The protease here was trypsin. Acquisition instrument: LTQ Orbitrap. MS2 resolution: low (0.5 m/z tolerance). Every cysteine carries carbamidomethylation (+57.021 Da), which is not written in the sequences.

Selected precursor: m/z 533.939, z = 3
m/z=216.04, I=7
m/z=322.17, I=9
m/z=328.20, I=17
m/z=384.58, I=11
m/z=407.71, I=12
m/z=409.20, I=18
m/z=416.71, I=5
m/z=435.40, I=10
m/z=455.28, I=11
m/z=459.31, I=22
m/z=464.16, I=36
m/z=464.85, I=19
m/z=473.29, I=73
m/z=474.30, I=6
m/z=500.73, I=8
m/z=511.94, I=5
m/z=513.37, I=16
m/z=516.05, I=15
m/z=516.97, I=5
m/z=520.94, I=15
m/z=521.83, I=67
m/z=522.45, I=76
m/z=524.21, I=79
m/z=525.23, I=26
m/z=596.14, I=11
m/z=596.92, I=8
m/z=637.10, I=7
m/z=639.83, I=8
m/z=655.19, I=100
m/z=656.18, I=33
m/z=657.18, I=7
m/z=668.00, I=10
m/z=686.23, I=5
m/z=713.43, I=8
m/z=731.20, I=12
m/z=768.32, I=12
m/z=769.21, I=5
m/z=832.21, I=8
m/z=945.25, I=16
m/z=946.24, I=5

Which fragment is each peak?
y2 at 322.17; y3 at 409.20; y4 at 524.21; y5 at 655.19; y5 2+ at 328.20; y6 at 768.32; y6 2+ at 384.58; y7 2+ at 435.40; b2 at 216.04; b7 at 731.20; b8 2+ at 416.71; b9 2+ at 473.29; b11 2+ at 596.14; b12 2+ at 639.83; b8-H2O 2+ at 407.71; b9-H2O 2+ at 464.16; y4 isotope at 525.23; y5 isotope at 656.18; y6 isotope at 769.21

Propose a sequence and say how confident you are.
SKLTEATTLMDSFR, confident

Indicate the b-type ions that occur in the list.
b2, b7, b8, b9, b11 and b12.